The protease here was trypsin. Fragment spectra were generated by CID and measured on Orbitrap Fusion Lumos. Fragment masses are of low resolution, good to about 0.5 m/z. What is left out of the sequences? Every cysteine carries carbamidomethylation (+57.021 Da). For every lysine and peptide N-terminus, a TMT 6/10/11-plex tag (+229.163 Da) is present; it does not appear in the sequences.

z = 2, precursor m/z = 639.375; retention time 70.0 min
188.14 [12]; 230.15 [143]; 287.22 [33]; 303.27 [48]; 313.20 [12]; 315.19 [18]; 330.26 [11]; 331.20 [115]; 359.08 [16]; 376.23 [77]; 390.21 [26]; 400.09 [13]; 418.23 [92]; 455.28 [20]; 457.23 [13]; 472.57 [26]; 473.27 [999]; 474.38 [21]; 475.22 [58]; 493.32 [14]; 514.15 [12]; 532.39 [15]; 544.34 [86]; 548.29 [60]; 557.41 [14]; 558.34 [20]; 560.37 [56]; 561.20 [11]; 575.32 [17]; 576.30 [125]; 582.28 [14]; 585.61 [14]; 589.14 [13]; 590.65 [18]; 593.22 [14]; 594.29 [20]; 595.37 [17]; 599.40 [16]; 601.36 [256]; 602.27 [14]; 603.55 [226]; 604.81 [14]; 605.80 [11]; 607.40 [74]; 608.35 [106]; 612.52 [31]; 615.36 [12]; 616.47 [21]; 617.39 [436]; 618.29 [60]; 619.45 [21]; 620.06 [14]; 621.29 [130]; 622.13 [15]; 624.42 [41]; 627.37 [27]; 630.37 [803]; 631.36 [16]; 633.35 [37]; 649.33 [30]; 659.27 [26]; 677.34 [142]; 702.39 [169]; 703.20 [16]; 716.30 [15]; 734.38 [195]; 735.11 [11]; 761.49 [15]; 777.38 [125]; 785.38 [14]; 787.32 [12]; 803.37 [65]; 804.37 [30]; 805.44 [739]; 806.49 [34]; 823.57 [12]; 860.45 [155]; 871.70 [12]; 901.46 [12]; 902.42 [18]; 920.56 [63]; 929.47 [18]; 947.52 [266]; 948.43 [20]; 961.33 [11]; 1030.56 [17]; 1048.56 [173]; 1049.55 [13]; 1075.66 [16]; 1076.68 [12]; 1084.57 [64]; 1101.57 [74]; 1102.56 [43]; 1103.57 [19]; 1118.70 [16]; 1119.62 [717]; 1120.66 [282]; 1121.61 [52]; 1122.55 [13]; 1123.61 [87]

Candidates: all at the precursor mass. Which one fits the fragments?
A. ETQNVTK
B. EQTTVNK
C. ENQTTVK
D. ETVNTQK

(C)

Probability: 0.98
Fragment assignments: {"376.23": "y1", "475.22": "y2", "576.30": "y3", "677.34": "y4", "805.44": "y5", "473.27": "b2", "601.36": "b3", "702.39": "b4", "803.37": "b5", "558.34": "y3-H2O", "659.27": "y4-H2O", "455.28": "b2-H2O", "331.20": "a1", "630.37": "p-H2O++", "474.38": "b2 isotope", "602.27": "b3 isotope", "703.20": "b4 isotope", "804.37": "b5 isotope", "806.49": "y5 isotope"}